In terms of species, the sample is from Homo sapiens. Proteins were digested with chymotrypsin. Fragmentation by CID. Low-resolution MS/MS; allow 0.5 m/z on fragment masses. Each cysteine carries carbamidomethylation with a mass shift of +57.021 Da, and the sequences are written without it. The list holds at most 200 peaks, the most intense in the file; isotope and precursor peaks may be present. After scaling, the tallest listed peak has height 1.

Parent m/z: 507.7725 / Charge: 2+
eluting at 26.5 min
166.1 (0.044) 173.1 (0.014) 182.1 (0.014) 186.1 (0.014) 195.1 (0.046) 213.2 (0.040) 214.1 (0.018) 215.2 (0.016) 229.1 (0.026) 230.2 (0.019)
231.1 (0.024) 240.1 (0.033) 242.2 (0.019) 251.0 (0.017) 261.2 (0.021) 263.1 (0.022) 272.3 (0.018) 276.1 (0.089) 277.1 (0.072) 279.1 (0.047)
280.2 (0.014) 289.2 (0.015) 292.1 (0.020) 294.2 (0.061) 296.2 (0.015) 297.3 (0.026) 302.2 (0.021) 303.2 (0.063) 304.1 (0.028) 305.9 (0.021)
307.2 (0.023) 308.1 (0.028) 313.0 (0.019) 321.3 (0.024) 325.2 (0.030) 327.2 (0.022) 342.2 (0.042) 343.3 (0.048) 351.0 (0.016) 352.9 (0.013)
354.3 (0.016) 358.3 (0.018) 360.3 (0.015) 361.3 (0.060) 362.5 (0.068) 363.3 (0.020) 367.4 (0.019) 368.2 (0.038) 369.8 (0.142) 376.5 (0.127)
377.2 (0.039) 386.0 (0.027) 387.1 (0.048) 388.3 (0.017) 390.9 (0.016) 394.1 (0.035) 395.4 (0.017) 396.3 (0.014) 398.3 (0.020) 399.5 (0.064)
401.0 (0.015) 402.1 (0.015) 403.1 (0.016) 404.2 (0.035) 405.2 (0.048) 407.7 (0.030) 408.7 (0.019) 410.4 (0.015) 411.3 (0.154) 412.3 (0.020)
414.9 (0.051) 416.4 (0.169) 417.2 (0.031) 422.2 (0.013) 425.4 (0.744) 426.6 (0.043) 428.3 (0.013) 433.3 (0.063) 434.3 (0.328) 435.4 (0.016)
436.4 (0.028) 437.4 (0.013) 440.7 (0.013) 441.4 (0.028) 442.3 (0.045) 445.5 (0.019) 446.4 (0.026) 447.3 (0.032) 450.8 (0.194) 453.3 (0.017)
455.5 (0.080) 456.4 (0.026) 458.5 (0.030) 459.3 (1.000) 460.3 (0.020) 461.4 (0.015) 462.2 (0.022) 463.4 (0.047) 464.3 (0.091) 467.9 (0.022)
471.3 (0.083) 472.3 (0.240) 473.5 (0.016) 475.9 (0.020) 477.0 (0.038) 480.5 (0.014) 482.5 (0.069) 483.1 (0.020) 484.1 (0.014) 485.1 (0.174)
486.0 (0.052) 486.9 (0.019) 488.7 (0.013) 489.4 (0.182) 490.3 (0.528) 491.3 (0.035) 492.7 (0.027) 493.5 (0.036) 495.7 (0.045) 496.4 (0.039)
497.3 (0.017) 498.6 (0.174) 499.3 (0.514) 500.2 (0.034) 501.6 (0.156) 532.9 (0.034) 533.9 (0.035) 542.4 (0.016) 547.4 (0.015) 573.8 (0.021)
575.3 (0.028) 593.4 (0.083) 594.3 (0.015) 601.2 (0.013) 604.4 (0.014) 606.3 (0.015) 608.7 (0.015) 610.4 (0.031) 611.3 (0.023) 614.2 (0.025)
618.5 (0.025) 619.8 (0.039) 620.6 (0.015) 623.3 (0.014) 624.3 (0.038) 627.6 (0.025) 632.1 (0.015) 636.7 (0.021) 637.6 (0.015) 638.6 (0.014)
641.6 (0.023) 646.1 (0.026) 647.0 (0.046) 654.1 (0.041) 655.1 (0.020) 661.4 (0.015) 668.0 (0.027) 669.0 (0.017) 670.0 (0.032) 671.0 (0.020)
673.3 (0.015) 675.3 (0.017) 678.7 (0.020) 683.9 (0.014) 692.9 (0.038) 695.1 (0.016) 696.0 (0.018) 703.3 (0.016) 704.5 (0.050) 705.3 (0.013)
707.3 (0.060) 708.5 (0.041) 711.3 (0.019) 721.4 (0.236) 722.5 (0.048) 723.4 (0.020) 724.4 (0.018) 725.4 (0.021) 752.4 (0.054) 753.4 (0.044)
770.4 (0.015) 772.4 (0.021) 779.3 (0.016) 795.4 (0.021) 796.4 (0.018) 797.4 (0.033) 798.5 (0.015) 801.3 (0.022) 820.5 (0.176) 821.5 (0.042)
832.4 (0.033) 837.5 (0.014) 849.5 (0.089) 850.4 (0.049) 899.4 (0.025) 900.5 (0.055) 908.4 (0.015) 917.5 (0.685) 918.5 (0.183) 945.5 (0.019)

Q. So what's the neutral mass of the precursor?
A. 1013.530 Da, which is the difference m/z − 1.00728 multiplied by 2.

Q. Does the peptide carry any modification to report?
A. No, there is none to report.

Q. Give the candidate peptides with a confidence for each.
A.
1) PPLREQQF	99%

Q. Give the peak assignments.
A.
- 166.1: y1
- 294.2: y2
- 707.3: y5
- 820.5: y6
- 917.5: y7
- 459.3: y7^2
- 195.1: b2
- 308.1: b3
- 464.3: b4
- 593.4: b5
- 721.4: b6
- 849.5: b7
- 425.4: b7^2
- 276.1: y2-18
- 404.2: y3-18
- 405.2: y3-17
- 900.5: y7-17
- 447.3: b4-17
- 575.3: b5-18
- 832.4: b7-17
- 498.6: precursor-18^2
- 594.3: b5+i
- 722.5: b6+i
- 850.4: b7+i
- 918.5: y7+i

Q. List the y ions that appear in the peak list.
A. y1, y2, y5, y6 and y7.

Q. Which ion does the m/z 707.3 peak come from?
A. At m/z 707.3 the ion is y5, which denotes the last 5 residues (REQQF), charge 1+.

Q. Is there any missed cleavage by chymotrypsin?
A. 1; cleavage was missed after L3.

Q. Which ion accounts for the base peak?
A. m/z 459.3 is labelled y7^2, which refers to the last 7 residues (PLREQQF), charge 2+.